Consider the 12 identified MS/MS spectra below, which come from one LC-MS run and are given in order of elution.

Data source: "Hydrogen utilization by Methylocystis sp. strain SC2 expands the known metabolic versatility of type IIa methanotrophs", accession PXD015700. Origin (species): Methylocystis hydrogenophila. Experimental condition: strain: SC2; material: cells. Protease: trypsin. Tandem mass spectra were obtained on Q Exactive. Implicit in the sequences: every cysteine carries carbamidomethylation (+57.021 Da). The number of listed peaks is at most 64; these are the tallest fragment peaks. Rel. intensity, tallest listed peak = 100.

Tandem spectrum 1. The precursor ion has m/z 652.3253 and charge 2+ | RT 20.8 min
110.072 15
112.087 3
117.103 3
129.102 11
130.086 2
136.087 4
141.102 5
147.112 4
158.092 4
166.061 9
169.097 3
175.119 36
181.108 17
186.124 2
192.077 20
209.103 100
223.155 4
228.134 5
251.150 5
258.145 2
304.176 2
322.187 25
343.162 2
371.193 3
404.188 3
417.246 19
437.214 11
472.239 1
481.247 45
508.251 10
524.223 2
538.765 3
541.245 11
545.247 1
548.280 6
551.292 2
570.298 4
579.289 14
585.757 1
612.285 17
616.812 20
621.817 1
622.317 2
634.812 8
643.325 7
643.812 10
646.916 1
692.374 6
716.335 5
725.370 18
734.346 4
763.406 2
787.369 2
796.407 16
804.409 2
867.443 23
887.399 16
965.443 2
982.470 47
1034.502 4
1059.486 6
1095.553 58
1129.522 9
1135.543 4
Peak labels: y1 175.119; y3 404.188; y4 541.245; y5 612.285; y6 725.370; y7 796.407; y8 867.443; y9 982.470; y10 1095.553; y10(2+) 548.280; y11(2+) 616.812; b2 209.103; b3 322.187; b4 437.214; b5 508.251; b6 579.289; b7 692.374; b8 763.406; y1-NH3 158.092; y4-NH3 524.223; y9-NH3 965.443; b3-H2O 304.176; a2 181.108; a6 551.292; prec-H2O(2+) 643.325; prec-NH3(2+) 643.812; HL-CO internal 223.155; HL internal 251.150; LDAA internal 371.193; immonium H 110.072; immonium R-NH3 112.087
Interpretation: AHLDAAIAHNDR (99%)
Protein match: Histidinol-phosphate aminotransferase (hisC, A0ABX6EKD6)
Observed mass: 1302.636 Da
Residues the ladder does not order: N10-D11

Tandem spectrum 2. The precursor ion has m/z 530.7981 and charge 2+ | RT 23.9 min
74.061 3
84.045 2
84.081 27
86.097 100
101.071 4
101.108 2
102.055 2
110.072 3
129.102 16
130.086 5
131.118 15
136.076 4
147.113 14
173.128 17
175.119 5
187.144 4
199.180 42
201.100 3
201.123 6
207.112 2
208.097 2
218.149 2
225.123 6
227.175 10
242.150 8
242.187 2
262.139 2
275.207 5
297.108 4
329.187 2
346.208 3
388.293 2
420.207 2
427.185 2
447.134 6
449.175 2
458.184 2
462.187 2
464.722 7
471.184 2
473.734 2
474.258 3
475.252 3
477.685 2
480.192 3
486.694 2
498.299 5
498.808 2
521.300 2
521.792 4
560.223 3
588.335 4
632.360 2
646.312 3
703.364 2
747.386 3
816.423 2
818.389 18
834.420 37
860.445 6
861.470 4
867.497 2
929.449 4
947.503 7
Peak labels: y1 147.113; y2 275.207; y3 388.293; y5 632.360; y6 747.386; y7 834.420; y8 947.503; y8(2+) 474.258; b2 227.175; y1-H2O 129.102; y1-NH3 130.086; a2 199.180; prec-H2O(2+) 521.792; IS-CO internal 173.128; IS internal 201.123; IK internal 242.187; SDDE internal 447.134; immonium E-H2O 84.045; immonium K-NH3 84.081; immonium L/I 86.097; immonium K 101.108; immonium E 102.055
Interpretation: IISDDEIKK (99%)
Observed mass: 1059.582 Da
Residues the ladder does not order: D5-E6

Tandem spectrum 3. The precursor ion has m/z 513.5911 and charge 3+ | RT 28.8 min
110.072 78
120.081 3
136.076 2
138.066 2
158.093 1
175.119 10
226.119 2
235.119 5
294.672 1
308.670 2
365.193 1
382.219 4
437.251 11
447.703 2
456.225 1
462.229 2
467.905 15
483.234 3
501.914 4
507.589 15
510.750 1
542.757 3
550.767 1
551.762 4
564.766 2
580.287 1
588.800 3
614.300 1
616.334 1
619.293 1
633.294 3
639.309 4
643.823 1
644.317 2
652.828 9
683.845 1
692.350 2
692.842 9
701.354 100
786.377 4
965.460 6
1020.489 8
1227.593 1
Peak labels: y1 175.119; y3 437.251; y5 639.309; y6 786.377; y8 1020.489; y8(2+) 510.750; y9(2+) 588.800; y10(2+) 652.828; y11(2+) 701.354; y11(3+) 467.905; b2 235.119; b5 616.334; b5(2+) 308.670; b9(2+) 551.762; b10(2+) 633.294; y1-NH3 158.093; y9-NH3(2+) 580.287; y10-H2O(2+) 643.823; y10-NH3(2+) 644.317; y11-H2O(2+) 692.350; y11-NH3(2+) 692.842; b9-H2O(2+) 542.757; prec-H2O(3+) 507.589; PQ internal 226.119; PQR internal 382.219; immonium H 110.072; immonium F 120.081; immonium Y 136.076
Interpretation: HPQRPHFSDYVR (99%)
Protein match: Acetyl-coenzyme A carboxylase carboxyl transferase subunit alpha (accA, A0ABX6EEH4)
Observed mass: 1537.751 Da
Residues the ladder does not order: S8-D9

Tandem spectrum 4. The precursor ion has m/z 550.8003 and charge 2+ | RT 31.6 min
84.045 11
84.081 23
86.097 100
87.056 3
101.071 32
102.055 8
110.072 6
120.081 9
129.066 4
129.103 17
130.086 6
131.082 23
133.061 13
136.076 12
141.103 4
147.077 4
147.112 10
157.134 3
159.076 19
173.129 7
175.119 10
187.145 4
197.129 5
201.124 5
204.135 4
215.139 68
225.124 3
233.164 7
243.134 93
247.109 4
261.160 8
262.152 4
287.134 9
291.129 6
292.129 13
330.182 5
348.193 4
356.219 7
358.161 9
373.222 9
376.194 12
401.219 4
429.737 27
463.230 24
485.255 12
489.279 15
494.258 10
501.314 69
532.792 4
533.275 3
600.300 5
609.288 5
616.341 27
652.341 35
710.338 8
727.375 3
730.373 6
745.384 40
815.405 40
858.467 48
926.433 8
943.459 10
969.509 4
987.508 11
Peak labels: y1 147.112; y4 501.314; y5 616.341; y6 745.384; y7 858.467; y7(2+) 429.737; y8 987.508; y8(2+) 494.258; b2 243.134; b3 356.219; b4 485.255; y1-H2O 129.103; y1-NH3 130.086; y6-H2O 727.375; b2-H2O 225.124; a2 215.139; IED internal 358.161; immonium E-H2O 84.045; immonium K-NH3 84.081; immonium L/I 86.097; immonium E 102.055
Interpretation: LEIEDPTRK (99%)
Protein match: Transcription termination factor Rho (rho, A0A3G8M792)
Observed mass: 1099.586 Da
Residues the ladder does not order: P6-R8
Looks chimeric with: SAQYYINSR [z=2] - b2 159.076; y1 175.119; y2 262.152; b3 287.134; y3 376.194; y4 489.279; y5 652.341; y6 815.405; y7 943.459

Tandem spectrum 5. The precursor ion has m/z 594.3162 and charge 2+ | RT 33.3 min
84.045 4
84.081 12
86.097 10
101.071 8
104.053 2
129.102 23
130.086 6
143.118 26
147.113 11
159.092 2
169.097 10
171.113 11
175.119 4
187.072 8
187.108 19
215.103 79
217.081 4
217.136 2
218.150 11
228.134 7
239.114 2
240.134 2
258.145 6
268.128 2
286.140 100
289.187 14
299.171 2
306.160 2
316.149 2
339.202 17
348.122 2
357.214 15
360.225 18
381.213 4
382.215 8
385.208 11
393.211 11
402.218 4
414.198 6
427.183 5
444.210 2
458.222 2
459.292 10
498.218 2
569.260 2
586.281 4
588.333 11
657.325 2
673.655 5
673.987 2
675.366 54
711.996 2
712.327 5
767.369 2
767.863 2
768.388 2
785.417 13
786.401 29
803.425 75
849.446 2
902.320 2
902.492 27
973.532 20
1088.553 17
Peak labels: y1 147.113; y2 218.150; y3 289.187; y4 360.225; y5 459.292; y6 588.333; y7 675.366; y8 803.425; y8(2+) 402.218; y9 902.492; y10 973.532; y11 1088.553; b2 215.103; b3 286.140; b4 385.208; y1-H2O 129.102; y1-NH3 130.086; y8-H2O 785.417; y8-NH3 786.401; y8-H2O(2+) 393.211; b3-H2O 268.128; a2 187.108; a3 258.145; a4 357.214; AV-CO internal 143.118; AV internal 171.113; DA internal 187.072; SE internal 217.081; VQ internal 228.134; AVQ internal 299.171; SEV internal 316.149; DAVQ internal 414.198; VQSE internal 444.210; immonium E-H2O 84.045; immonium K-NH3 84.081; immonium Q 101.071
Interpretation: VDAVQSEVAAAK (99%)
Protein match: Uncharacterized protein (EHO51_17780, A0A3G8M8U9)
Observed mass: 1186.618 Da
Residues the ladder does not order: none

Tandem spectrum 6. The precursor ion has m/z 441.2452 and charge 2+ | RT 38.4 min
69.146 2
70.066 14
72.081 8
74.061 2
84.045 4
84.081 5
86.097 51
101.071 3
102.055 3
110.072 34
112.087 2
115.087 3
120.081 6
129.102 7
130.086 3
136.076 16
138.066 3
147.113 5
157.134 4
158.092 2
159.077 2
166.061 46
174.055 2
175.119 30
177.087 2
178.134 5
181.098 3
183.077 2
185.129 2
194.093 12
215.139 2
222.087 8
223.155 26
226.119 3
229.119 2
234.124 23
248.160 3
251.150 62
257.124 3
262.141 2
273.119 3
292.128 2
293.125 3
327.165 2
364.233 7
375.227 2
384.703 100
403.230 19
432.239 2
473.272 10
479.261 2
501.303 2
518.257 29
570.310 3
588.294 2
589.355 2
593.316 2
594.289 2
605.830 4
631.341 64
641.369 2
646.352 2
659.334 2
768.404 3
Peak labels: y1 175.119; y3 403.230; y4 518.257; y5 631.341; y6 768.404; y6(2+) 384.703; b2 251.150; b3 364.233; b4 479.261; y1-NH3 158.092; y2-NH3 273.119; a2 223.155; prec-H2O(2+) 432.239; ID internal 229.119; immonium L/I 86.097; immonium H 110.072; immonium R-NH3 112.087
Interpretation: IHIDIDR (99%)
Observed mass: 880.476 Da
Residues the ladder does not order: I5-D6

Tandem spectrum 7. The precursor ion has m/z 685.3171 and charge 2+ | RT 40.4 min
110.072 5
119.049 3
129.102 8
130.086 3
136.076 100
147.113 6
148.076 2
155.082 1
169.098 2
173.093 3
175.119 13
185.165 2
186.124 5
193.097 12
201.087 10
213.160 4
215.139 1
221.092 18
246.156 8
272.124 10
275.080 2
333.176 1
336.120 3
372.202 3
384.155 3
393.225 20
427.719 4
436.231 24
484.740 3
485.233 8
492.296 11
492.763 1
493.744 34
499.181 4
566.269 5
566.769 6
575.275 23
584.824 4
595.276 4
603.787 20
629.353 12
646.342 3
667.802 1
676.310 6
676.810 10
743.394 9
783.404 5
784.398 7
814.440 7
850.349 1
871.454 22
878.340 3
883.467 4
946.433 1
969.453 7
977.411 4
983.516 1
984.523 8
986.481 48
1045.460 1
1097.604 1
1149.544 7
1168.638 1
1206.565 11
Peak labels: y1 175.119; y2 246.156; y3 393.225; y4 492.296; y5 629.353; y6 743.394; y6(2+) 372.202; y7 814.440; y8 871.454; y8(2+) 436.231; y9 986.481; y9(2+) 493.744; y10 1149.544; y10(2+) 575.275; y11 1206.565; y11(2+) 603.787; b2 221.092; b3 384.155; b4 499.181; b8 878.340; b9 977.411; y8-NH3(2+) 427.719; y9-NH3 969.453; y9-H2O(2+) 484.740; y9-NH3(2+) 485.233; y10-H2O(2+) 566.269; y11-NH3(2+) 595.276; a2 193.097; a8 850.349; prec-H2O(2+) 676.310; prec-NH3(2+) 676.810; GYD internal 336.120; immonium H 110.072; immonium Y 136.076; y10-H2O(2+) 13C 566.769
Interpretation: YGYDGANHVFAR (99%)
Observed mass: 1368.620 Da
Residues the ladder does not order: none

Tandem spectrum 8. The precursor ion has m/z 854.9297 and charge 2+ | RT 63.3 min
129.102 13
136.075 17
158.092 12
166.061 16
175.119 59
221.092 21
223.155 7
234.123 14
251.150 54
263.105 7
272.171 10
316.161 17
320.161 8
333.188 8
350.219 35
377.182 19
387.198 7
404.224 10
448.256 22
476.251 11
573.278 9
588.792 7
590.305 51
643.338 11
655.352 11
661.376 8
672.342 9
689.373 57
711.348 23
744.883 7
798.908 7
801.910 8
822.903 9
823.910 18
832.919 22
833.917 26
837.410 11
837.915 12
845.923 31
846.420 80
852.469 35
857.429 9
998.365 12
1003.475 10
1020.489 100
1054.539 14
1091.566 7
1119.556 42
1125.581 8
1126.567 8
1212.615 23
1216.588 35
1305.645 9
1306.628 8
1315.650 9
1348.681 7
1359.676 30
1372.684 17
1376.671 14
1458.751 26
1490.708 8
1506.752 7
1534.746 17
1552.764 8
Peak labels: y1 175.119; y3 333.188; y4 404.224; y5 590.305; y9 1020.489; y14(2+) 744.883; b2 221.092; b3 320.161; b4 377.182; b5 476.251; b7 689.373; b11 1119.556; b12 1305.645; b13 1376.671; b15 1534.746; y1-NH3 158.092; y3-NH3 316.161; y4-NH3 387.198; y5-NH3 573.278; y11-NH3 1216.588; y12-NH3 1315.650; y13-NH3 1372.684; b7-NH3 672.342; a5 448.256; a7 661.376; a11 1091.566; a13 1348.681; a15 1506.752; prec-H2O(2+) 845.923; prec-NH3(2+) 846.420; immonium Y 136.075
Interpretation: YGVGVGRPGFEWAGTR (99%)
Observed mass: 1707.845 Da
Residues the ladder does not order: Y1-G2, G6-R7, P8-E11, G14-T15

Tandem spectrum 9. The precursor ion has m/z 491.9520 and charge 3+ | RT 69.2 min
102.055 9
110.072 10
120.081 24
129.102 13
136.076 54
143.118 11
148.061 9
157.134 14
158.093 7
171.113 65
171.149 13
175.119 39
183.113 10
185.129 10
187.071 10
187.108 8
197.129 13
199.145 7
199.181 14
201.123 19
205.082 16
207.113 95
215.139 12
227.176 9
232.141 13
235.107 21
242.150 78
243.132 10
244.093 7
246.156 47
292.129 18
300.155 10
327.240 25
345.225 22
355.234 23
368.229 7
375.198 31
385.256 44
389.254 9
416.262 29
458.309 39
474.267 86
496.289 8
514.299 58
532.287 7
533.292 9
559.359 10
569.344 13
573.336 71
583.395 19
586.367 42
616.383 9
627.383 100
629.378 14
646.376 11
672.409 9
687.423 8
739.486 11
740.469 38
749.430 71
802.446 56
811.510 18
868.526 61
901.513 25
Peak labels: y1 175.119; y2 246.156; y3 375.198; y4 474.267; y5 573.336; y6 672.409; b3 389.254; b5 559.359; b6 616.383; b7 687.423; b8 802.446; b9 901.513; y1-NH3 158.093; GAD internal 244.093; VEA internal 300.155; immonium E 102.055; immonium F 120.081
Interpretation: KFIGLGADVVVEAR (99%)
Protein match: proton-translocating NAD(P)(+) transhydrogenase (F7D13_11055, A0ABX6EIP5)
Observed mass: 1472.834 Da
Residues the ladder does not order: K1-I3, G4-L5
Looks chimeric with: LGALIEPLR [z=2] - b2 171.113; b3 242.150; b4 355.234; y3 385.256; y4 514.299; y5 627.383; y6 740.469; y7 811.510; y8 868.526

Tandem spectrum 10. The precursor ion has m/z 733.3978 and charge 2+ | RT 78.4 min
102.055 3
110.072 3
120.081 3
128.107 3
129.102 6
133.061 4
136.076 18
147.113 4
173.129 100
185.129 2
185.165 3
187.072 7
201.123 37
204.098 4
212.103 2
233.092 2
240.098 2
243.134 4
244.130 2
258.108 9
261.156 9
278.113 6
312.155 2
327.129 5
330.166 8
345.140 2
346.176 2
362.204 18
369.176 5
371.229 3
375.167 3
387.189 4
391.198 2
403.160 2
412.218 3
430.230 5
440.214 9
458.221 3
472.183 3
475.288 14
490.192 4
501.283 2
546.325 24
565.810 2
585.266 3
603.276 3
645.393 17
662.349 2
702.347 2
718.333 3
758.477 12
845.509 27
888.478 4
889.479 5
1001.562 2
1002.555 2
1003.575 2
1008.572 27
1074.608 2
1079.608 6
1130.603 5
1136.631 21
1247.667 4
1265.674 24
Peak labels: y1 147.113; y2 261.156; y3 362.204; y4 475.288; y5 546.325; y6 645.393; y7 758.477; y8 845.509; y9 1008.572; y10 1079.608; y11 1136.631; y12 1265.674; b2 201.123; b3 330.166; b4 387.189; b5 458.221; y1-H2O 129.102; y2-NH3 244.130; y7-NH3(2+) 371.229; y12-H2O 1247.667; b3-H2O 312.155; b4-H2O 369.176; b5-H2O 440.214; b6-H2O 603.276; a2 173.129; a5 430.230; AL internal 185.129; EG internal 187.072; EGA-H2O internal 240.098; IE internal 243.134; EGA internal 258.108; immonium E 102.055; immonium Y 136.076
Interpretation: SIEGAYSLVALTNK (99%)
Protein match: Amidophosphoribosyltransferase (purF, A0A3G8M302)
Observed mass: 1464.781 Da
Residues the ladder does not order: S1-I2

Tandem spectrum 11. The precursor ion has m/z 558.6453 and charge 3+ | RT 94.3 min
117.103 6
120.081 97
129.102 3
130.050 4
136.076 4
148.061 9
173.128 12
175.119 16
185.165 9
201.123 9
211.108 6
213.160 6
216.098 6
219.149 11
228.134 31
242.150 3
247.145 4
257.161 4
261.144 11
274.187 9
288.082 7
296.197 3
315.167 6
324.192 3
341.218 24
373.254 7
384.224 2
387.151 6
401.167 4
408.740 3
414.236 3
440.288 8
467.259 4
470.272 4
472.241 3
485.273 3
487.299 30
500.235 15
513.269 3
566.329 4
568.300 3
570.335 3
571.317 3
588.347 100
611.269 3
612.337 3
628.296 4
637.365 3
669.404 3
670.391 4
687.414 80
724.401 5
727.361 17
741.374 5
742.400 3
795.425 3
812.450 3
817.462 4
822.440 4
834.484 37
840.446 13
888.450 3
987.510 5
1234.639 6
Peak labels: y1 175.119; y2 274.187; y3 373.254; y4 487.299; y5 588.347; y6 687.414; y7 834.484; y11 1234.639; b2 228.134; b3 341.218; b4 440.288; b6 612.337; b7 727.361; b8 840.446; b9 987.510; y2-NH3 257.161; y4-NH3 470.272; y5-H2O 570.335; y5-NH3 571.317; y6-H2O 669.404; y6-NH3 670.391; y7-NH3 817.462; y7-H2O(2+) 408.740; b2-NH3 211.108; b3-NH3 324.192; b8-H2O 822.440; a8 812.450; VT-CO internal 173.128; LV-CO internal 185.165; VT internal 201.123; LV internal 213.160; TN internal 216.098; FV-CO internal 219.149; QL internal 242.150; FV internal 247.145; GDD internal 288.082; VTN internal 315.167; VGDD internal 387.151; GDDL internal 401.167; VTNV internal 414.236; immonium F 120.081
Interpretation: VQLVGDDLFVTNVVR (99%)
Protein match: Enolase (eno, A0A3G8M187)
Observed mass: 1672.914 Da
Residues the ladder does not order: V1-Q2, G5-D6

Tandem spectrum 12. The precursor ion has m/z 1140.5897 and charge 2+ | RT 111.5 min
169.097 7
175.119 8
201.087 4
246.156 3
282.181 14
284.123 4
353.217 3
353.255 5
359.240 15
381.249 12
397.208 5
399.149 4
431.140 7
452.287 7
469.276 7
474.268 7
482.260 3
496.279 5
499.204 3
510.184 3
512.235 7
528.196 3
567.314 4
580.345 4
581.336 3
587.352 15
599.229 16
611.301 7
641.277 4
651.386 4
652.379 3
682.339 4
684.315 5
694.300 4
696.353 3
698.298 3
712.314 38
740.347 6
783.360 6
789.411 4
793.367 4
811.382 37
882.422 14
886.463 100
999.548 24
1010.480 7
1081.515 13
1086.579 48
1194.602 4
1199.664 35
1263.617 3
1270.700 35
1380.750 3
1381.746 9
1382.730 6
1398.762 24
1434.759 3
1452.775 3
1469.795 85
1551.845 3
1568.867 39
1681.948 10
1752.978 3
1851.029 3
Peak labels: y1 175.119; y2 246.156; y3 359.240; y4 474.268; y5 587.352; y7 789.411; y8 886.463; y9 999.548; y10 1086.579; y11 1199.664; y12 1270.700; y13 1398.762; y14 1469.795; y15 1568.867; y16 1681.948; y17 1752.978; b2 201.087; b4 431.140; b5 528.196; b6 599.229; b7 712.314; b8 811.382; b9 882.422; b10 1010.480; b11 1081.515; b12 1194.602; y13-H2O 1380.750; y14-NH3 1452.775; y15-NH3 1551.845; b5-H2O 510.184; b7-H2O 694.300; b8-H2O 793.367; b13-H2O 1263.617; a7 684.315; PA internal 169.097; PAL internal 282.181; DPA internal 284.123; PALV internal 381.249; DPAL internal 397.208; DDPA internal 399.149; PALVA internal 452.287; PALVAQ internal 580.345
Interpretation: AEDDPALVAQALSLPSDIDLAR (99%)
Observed mass: 2279.165 Da
Residues the ladder does not order: A1-E2, S16-D17